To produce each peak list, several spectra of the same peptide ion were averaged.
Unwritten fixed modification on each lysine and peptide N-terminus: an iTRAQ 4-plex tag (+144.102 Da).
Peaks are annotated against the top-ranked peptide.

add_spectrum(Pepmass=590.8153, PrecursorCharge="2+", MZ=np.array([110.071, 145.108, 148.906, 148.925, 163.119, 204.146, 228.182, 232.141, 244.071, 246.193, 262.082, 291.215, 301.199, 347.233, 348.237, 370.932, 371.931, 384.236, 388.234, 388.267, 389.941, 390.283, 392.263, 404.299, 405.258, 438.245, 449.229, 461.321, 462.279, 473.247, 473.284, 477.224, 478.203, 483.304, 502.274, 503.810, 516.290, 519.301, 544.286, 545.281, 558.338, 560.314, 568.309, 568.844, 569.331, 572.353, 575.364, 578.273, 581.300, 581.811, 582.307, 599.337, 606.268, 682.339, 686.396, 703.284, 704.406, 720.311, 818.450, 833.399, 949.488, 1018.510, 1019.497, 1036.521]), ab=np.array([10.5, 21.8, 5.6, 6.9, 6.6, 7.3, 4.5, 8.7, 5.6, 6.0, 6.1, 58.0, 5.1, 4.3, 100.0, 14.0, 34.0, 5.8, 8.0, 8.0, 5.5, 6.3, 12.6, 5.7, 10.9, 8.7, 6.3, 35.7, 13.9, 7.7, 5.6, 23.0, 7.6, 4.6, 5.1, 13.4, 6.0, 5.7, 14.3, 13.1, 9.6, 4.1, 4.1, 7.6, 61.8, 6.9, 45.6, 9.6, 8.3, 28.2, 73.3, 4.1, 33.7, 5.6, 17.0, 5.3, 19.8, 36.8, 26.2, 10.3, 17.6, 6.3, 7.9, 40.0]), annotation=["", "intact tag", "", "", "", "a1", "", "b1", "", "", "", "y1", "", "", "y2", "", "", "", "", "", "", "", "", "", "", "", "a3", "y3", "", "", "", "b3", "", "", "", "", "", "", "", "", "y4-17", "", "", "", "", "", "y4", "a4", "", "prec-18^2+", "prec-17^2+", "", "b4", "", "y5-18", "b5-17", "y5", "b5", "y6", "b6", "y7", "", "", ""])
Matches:
- SMNENIGK	near certain, 99%
Modifications: only the fixed ones
Elemental formula: C43[13C]6H85N13[15N]2O16S
Cleavages seen: 7 of 7

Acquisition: This one is from Plasmodium falciparum. Precursor fragmentation: HCD.